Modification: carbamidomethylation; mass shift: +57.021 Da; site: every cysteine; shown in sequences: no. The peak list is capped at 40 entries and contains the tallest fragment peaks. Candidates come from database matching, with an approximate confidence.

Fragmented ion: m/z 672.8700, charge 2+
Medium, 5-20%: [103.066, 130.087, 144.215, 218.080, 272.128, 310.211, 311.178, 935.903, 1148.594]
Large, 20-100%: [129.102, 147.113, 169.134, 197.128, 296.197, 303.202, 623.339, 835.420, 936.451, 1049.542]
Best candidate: VPVITSSKEEQK, confident
Theoretical neutral mass: 1343.7296 Da; Precursor mass error: -3.1 ppm; Cleavages seen: 6 of 11; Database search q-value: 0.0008; Protein match: BTB/POZ domain-containing adapter for CUL3-mediated RhoA degradation protein 3 (KCTD10, Q9H3F6); Location: 140-151; Precursor neutral mass: 1343.725 Da; Order taken from the database: S6-Q11
Assigned peaks:
- y(1)-H2O, 129.102
- y(1)-NH3, 130.087
- y(1), 147.113
- a(2), 169.134
- b(2), 197.128
- b(3), 296.197
- PVI internal, 310.211
- y(11)++, 623.339
- y(7), 835.420
- y(8), 936.451
- y(9), 1049.542
- y(10), 1148.594

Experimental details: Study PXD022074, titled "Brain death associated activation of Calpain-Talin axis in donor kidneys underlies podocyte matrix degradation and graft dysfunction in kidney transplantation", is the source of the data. Origin (species): Homo sapiens. Recorded for this sample: run type: fraction series; material: kidney cortex biopsy, pooled; fraction: gel slice 17. Proteolysis: trypsin. The instrument in this experiment was Q Exactive HF.